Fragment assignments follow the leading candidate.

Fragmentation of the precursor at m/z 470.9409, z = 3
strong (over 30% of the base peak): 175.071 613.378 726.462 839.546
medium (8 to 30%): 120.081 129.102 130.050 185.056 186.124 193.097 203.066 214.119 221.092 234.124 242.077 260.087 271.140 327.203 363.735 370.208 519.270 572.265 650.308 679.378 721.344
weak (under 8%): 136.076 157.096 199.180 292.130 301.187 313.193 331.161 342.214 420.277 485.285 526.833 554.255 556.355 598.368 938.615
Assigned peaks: {"y3": 301.187, "y5": 556.355, "y6": 613.378, "y7": 726.462, "y7²⁺": 363.735, "y8": 839.546, "y8²⁺": 420.277, "y9": 938.615, "y10²⁺": 526.833, "b2": 203.066, "b3": 260.087, "b6": 572.265, "y1-H2O": 129.102, "y2-H2O": 186.124, "b2-H2O": 185.056, "b3-H2O": 242.077, "b6-H2O": 554.255, "a2": 175.071, "int. GV": 157.096, "int. VN": 214.119, "int. GVN": 271.140, "int. NVI": 327.203, "int. GVNV": 370.208}
Interpretation: DSGVNVIIGVRPGK
ID confidence: 99%
Mods: none
Molecular formula: C61H107N19O19
Theoretical neutral mass: 1409.7991 Da
Error: +1.3 ppm
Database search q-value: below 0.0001
Protein match: Ketol-acid reductoisomerase (NADP(+)) (ilvC, B2URB8)
Protein positions: 37-50
Protein's organism: Akkermansia muciniphila
Precursor neutral mass: 1409.801 Da
Looks chimeric with: GYAMTGWR/2 at m/z 471.22, with b2 221.092, b3 292.130, y4 519.270, y5 650.308, y6 721.344

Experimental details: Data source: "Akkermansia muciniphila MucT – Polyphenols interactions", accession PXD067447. This sample is of Akkermansia muciniphila ATCC BAA-835 origin. Conditions of this sample: strain: MucT (ATCC BAA-835); material: cells; medium: basal medium; treatment: vehicle control; time: 21 h. The peptides come from proteins digested with trypsin. Tandem mass spectra were obtained on Orbitrap Exploris 480 by means of HCD fragmentation.